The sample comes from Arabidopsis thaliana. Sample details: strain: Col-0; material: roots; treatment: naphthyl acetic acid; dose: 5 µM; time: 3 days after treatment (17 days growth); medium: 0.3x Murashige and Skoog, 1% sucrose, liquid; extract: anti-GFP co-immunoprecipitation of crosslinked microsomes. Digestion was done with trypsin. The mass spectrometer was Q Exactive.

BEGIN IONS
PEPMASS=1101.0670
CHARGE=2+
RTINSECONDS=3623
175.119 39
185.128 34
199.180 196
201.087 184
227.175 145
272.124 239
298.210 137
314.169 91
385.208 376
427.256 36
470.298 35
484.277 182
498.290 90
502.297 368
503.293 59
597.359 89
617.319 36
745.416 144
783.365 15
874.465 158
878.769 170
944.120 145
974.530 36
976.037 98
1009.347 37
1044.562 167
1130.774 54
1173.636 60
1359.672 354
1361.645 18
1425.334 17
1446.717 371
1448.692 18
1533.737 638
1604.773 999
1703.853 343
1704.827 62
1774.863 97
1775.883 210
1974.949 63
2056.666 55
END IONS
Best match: ILAEAVASSGEEAVEKDEVVR
Estimated probability: 99%
Alternative assignments: n/a
Molecular formula: C93H157N25O36
Mass error: -1.3 ppm
Bond coverage: 14 of 20
Precursor neutral mass: 2200.119 Da
Assigned peaks: {"y1": 175.119, "int(LA)": 185.128, "a2": 199.180, "int(AE)": 201.087, "b2": 227.175, "int(AEA)": 272.124, "b3": 298.210, "int(LAE)": 314.169, "int(LAEA)": 385.208, "b4": 427.256, "a5": 470.298, "b5": 498.290, "y4": 502.297, "b6": 597.359, "y5": 617.319, "y6": 745.416, "y7": 874.465, "y9": 1044.562, "y12": 1359.672, "y13": 1446.717, "y14": 1533.737, "y15": 1604.773, "y16": 1703.853, "y17": 1774.863, "y19": 1974.949}